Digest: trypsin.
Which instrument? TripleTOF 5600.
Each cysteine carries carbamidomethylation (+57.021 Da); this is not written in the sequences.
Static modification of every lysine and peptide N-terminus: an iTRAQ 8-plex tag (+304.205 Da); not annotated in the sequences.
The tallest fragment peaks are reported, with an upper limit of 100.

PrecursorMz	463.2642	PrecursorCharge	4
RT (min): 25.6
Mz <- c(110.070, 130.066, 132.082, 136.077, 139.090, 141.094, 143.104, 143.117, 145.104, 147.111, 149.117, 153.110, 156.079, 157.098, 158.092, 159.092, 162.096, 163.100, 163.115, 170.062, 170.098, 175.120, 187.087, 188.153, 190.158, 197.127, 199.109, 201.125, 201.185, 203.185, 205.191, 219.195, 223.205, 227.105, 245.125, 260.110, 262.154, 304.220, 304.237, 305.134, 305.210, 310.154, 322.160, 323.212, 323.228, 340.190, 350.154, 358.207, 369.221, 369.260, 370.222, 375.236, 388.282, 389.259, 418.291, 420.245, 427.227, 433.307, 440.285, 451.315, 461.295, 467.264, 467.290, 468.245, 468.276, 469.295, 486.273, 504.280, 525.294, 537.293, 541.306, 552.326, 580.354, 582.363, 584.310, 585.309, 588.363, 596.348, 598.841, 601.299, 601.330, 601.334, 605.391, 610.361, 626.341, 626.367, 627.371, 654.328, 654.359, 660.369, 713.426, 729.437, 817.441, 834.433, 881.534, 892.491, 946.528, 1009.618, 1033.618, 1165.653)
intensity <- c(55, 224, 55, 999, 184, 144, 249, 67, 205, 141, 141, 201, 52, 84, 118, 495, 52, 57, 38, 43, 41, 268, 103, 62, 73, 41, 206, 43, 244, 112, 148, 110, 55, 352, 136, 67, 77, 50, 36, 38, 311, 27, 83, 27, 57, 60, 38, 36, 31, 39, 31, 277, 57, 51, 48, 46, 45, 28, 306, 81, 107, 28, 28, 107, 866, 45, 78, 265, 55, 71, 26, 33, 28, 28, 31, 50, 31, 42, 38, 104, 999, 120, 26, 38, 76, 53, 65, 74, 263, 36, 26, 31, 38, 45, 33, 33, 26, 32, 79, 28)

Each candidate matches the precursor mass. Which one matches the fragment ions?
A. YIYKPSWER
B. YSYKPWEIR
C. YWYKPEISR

C fits best. b and y ions matched in the spectrum: 2 for A, 2 for B and 9 for C.

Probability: 99%
What each peak is: 175.120: y1, 262.154: y2, 375.236: y3, 504.280: y4, 601.330: y5, 1033.618: y6, 598.841: y7++, 468.276: b1, 654.359: b2, 158.092: y1-NH3, 245.125: y2-NH3, 358.207: y3-NH3, 486.273: y4-H2O, 584.310: y5-NH3, 440.285: a1, 626.367: a2, 199.109: PE-CO internal, 201.125: IS internal, 227.105: PE internal, 340.190: PEI internal, 136.077: Y immonium, 159.092: W immonium